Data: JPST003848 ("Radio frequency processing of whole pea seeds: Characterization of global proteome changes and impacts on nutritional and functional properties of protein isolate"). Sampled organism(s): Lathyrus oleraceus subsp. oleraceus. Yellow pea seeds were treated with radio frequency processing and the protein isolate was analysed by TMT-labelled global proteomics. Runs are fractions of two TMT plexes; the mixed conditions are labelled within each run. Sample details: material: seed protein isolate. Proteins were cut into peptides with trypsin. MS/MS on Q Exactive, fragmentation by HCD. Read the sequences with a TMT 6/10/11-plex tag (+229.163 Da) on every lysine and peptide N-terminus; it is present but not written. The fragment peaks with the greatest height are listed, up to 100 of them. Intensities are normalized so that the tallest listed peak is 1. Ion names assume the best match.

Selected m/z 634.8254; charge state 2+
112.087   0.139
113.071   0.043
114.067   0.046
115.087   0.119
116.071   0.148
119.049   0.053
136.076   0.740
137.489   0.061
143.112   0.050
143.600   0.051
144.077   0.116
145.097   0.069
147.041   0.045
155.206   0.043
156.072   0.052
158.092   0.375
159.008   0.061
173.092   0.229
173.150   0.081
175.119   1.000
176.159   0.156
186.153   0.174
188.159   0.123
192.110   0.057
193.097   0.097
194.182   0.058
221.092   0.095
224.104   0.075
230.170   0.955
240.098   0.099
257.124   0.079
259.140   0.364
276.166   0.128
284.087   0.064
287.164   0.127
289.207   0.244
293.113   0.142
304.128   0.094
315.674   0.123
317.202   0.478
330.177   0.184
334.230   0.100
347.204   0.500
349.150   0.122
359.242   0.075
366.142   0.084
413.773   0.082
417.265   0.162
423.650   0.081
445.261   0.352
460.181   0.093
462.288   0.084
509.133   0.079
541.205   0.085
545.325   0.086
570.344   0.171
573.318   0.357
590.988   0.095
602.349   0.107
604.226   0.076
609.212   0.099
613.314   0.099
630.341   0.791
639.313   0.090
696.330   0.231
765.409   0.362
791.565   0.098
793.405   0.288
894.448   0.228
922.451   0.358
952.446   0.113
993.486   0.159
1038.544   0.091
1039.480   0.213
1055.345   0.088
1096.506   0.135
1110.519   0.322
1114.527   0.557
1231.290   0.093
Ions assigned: 175.119 -> y1, 276.166 -> y2, 347.204 -> y3, 639.313 -> y5, 696.330 -> y6, 952.446 -> y8, 317.202 -> b1, 445.261 -> b2, 573.318 -> b3, 630.341 -> b4, 793.405 -> b5, 922.451 -> b6, 993.486 -> b7, 158.092 -> y1-NH3, 259.140 -> y2-NH3, 330.177 -> y3-NH3, 613.314 -> b4-NH3, 289.207 -> a1, 417.265 -> a2, 545.325 -> a3, 602.349 -> a4, 765.409 -> a5, 894.448 -> a6, 145.097 -> internal AT-CO, 173.092 -> internal AT, 193.097 -> internal GY-CO, 221.092 -> internal GY, 257.124 -> internal QQ, 293.113 -> internal YE, 349.150 -> internal QGY, 112.087 -> imm. R-NH3, 136.076 -> imm. Y, 230.170 -> whole tag
Rank 1: SQQGYEATR
Assignment confidence: high
PTMs: only the fixed ones
Theoretical neutral mass: 1267.6360 Da
Intensity explained: 66%
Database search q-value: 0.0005
Protein match: Seed biotin-containing protein SBP65 (KIW84_057599, A0A9D4X1H4)
Organism: Pisum sativum
Measured neutral mass: 1267.636 Da
Residues whose order the peaks leave open: none